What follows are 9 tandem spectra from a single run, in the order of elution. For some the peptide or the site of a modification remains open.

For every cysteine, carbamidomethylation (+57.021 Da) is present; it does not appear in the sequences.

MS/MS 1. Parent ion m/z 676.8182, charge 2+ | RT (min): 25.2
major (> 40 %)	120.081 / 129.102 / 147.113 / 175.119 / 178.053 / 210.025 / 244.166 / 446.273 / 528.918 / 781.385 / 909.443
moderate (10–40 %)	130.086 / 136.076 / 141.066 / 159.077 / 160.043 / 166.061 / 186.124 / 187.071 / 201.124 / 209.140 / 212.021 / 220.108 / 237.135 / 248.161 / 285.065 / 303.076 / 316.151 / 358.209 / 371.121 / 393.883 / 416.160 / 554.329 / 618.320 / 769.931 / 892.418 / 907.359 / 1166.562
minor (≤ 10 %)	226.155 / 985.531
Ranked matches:
  M[Oxidation]GS[Dehydrated]GIQYGDASLR, 35%
Fragment assignments:
m/z 136.076: immonium Y
m/z 141.066: b2-CH4SO
m/z 175.119: y1
m/z 358.209: y3-NH3
m/z 446.273: y4
m/z 618.320: y6
m/z 781.385: y7
m/z 892.418: y8-NH3
m/z 907.359: b9
m/z 909.443: y8

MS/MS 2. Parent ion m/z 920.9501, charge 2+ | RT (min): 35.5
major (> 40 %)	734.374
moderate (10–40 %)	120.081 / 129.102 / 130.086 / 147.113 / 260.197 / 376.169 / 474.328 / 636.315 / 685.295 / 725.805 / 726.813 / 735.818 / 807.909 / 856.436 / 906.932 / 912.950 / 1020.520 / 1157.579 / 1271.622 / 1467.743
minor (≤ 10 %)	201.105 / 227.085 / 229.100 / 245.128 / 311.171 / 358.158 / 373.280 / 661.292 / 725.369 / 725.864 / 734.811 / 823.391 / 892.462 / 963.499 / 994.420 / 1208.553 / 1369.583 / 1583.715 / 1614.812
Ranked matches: no reliable match

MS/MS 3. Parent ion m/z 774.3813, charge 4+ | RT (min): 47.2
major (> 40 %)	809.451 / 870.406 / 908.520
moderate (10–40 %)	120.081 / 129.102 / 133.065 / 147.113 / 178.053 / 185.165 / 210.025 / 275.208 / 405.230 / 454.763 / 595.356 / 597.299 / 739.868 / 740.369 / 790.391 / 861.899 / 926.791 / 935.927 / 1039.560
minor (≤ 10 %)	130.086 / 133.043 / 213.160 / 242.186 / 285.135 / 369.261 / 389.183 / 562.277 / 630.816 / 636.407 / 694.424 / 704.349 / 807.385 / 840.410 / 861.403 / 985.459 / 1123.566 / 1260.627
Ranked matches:
  LGLAVIHGEAQCTELDM[Oxidation]DDGRHSPPMVK via the M+2 peak, 30%
  QILKNPDDPDMVDVFMDHLDIDHNKK via the M+2 peak, 10%
Fragment assignments for the leading candidate:
m/z 129.102: y1-H2O
m/z 130.086: y1-NH3
m/z 133.043: immonium C(cam)
m/z 147.113: y1
m/z 562.277: y10++
m/z 740.369: b14++
m/z 807.385: y14++
m/z 985.459: b18++
m/z 1123.566: y10

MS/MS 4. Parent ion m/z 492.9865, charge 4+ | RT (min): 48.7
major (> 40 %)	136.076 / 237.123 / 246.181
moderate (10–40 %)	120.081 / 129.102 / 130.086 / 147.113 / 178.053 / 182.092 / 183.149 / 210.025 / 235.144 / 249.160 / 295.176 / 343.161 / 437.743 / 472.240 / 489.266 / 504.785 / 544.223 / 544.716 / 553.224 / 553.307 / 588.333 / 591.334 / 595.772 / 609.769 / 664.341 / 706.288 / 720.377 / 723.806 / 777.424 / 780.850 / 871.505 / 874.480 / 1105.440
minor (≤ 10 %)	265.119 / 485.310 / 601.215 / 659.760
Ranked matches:
  QAIPLDENEGIYVQDVK and a calcium ion in place of two protons (+37.947 Da), position not fixed by the fragments, 40%
Fragment assignments:
m/z 129.102: y1-H2O
m/z 130.086: y1-NH3
m/z 136.076: immonium Y
m/z 147.113: y1
m/z 182.092: b2-H2O
m/z 246.181: y2
m/z 295.176: b3-H2O
m/z 343.161: int. VQD
m/z 472.240: y4-NH3
m/z 489.266: y4
m/z 588.333: y5
m/z 723.806: y12++
m/z 1105.440: b10

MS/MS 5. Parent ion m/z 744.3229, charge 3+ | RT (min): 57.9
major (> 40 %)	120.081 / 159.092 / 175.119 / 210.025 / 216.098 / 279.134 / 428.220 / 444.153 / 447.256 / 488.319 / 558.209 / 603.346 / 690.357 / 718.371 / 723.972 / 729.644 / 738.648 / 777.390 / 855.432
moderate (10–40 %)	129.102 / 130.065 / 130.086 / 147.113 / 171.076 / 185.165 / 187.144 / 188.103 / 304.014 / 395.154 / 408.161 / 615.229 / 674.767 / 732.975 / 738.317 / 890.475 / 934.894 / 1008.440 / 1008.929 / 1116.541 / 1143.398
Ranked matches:
  NTFWQGDIDNFHDDVTLR plus a calcium ion in place of two protons (+37.947 Da), site not determined, 40%
Fragment assignments:
m/z 120.081: immonium F
m/z 159.092: immonium W
m/z 175.119: y1
m/z 188.103: a2
m/z 216.098: b2
m/z 428.220: y7++
m/z 488.319: y4
m/z 603.346: y5
m/z 718.371: y6
m/z 738.317: p-H2O+++
m/z 738.648: p-NH3+++
m/z 855.432: y7
m/z 934.894: y15++
m/z 1008.440: y16++
m/z 1116.541: y9

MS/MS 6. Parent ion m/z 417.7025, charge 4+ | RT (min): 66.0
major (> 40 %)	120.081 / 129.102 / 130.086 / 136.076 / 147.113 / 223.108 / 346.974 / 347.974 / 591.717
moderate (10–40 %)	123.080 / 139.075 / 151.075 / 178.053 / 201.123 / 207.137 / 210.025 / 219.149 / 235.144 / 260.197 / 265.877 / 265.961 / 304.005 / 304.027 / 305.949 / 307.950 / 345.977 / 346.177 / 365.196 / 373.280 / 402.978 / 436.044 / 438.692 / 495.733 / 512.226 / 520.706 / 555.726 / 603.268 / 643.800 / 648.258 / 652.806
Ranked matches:
  LSYVSTASGFEDLLK plus a calcium ion in place of two protons (+37.947 Da), site not determined, 40%
Fragment assignments:
m/z 120.081: immonium F
m/z 129.102: y1-H2O
m/z 130.086: y1-NH3
m/z 136.076: immonium Y
m/z 147.113: y1
m/z 201.123: b2
m/z 260.197: y2
m/z 346.177: b3-H2O
m/z 373.280: y3
m/z 603.268: y11++
m/z 643.800: y12-H2O++
m/z 652.806: y12++

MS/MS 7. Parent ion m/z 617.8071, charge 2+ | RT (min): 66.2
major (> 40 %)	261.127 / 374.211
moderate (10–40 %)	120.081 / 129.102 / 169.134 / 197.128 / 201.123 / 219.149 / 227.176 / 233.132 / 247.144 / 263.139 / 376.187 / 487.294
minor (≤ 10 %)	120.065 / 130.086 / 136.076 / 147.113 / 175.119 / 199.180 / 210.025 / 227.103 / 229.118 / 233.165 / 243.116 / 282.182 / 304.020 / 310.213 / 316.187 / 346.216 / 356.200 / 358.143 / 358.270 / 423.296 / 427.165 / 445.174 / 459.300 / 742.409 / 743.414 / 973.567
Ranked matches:
  VFEVPEMSPVT, 60%
Fragment assignments:
m/z 120.065: y1
m/z 120.081: immonium F
m/z 201.123: y2-H2O
m/z 219.149: a2
m/z 247.144: b2
m/z 316.187: y3
m/z 376.187: b3

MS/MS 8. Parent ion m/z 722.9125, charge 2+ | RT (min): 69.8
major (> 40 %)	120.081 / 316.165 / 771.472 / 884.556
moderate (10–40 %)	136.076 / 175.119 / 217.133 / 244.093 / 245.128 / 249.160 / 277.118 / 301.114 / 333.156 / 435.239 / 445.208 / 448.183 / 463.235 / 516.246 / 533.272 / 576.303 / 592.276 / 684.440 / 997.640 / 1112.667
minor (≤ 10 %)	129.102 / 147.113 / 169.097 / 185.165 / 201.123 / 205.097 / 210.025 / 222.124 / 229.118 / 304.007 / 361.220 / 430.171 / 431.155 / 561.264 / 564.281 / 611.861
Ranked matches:
  FGQDIISPLLS[Formyl]VK, 80%
Fragment assignments:
m/z 120.081: immonium F
m/z 129.102: y1-H2O
m/z 147.113: y1
m/z 201.123: int. IS
m/z 205.097: b2
m/z 229.118: int. DI
m/z 244.093: int. QD
m/z 301.114: int. GQD
m/z 333.156: b3
m/z 430.171: b4-H2O
m/z 431.155: b4-NH3
m/z 448.183: b4
m/z 533.272: a5
m/z 561.264: b5
m/z 611.861: y11-H2O++
m/z 684.440: y6
m/z 771.472: y7
m/z 884.556: y8
m/z 997.640: y9
m/z 1112.667: y10

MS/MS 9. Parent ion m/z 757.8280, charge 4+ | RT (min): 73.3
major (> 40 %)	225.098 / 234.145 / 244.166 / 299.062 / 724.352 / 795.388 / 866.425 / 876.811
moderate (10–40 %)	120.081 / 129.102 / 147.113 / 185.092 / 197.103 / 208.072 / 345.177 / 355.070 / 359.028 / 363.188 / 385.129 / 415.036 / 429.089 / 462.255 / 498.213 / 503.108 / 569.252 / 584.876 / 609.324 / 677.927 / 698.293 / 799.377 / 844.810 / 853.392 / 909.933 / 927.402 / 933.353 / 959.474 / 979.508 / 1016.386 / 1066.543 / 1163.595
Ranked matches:
  SHCIAEVENDEM[Oxidation]PADLPSLAADFVESK, carrying a calcium ion in place of two protons (+37.947 Da) at an undetermined site, 90%
From protein: Albumin (ALB, P02768)
Species: Homo sapiens
Fragment assignments:
m/z 120.081: immonium F
m/z 129.102: y1-H2O
m/z 147.113: y1
m/z 185.092: int. PS
m/z 197.103: a2
m/z 225.098: b2
m/z 234.145: y2
m/z 345.177: y3-H2O
m/z 363.188: y3
m/z 385.129: b3
m/z 462.255: y4
m/z 498.213: b4
m/z 569.252: b5
m/z 609.324: y5
m/z 698.293: b6
m/z 724.352: y6
m/z 795.388: y7
m/z 866.425: y8
m/z 876.811: b15++
m/z 909.933: y17-NH3++
m/z 933.353: b16++
m/z 979.508: y9
m/z 1016.386: b18-H2O++
m/z 1066.543: y10
m/z 1163.595: y11

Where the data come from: The sample derives from Homo sapiens. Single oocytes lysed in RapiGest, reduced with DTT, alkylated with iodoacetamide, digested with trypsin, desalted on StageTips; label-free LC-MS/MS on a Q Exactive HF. The sample: material: oocyte (single cell); time: metaphase II; treatment: in vivo maturation. The digest was prepared with trypsin. Instrument = Q Exactive HF; fragmentation = HCD.